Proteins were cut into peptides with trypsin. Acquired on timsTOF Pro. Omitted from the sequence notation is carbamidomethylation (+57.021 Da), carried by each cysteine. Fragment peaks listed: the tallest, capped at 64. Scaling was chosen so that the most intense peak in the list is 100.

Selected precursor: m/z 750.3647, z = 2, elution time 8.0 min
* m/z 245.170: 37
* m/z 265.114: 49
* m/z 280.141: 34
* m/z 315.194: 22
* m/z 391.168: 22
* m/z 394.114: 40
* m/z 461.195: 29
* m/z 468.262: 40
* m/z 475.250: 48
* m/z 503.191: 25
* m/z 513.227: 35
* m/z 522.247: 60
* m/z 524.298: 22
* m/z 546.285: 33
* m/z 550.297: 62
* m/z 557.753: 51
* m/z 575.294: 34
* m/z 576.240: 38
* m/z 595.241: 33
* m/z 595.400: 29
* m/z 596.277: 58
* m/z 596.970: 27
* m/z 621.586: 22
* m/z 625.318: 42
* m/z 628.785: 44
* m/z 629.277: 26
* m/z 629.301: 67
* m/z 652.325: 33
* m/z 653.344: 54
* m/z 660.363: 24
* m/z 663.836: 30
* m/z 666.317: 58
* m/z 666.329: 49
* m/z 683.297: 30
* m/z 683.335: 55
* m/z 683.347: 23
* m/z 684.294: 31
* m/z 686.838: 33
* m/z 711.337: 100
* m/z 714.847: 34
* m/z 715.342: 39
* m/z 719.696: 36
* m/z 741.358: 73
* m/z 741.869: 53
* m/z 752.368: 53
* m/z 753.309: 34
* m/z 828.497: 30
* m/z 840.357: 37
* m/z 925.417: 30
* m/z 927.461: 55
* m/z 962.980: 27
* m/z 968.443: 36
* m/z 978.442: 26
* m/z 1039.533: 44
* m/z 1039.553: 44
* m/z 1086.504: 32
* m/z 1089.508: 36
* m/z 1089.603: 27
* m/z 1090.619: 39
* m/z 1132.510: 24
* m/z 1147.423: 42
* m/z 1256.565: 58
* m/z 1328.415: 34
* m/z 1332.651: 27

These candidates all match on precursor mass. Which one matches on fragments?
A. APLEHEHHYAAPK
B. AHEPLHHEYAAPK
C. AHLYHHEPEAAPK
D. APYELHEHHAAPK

D fits best. The b and y ion matches total 6 for A, 4 for B, 4 for C and 9 for D.

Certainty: confident, 99%
Peak labels: 315.194 = y3, 461.195 = b4, 557.753 = b9^2, 628.785 = b11^2, 660.363 = y6, 666.329 = y11^2, 683.347 = a6, 711.337 = b6, 714.847 = y12^2, 741.358 = parent-H2O^2, 741.869 = parent-NH3^2, 1039.553 = y9, 1256.565 = b11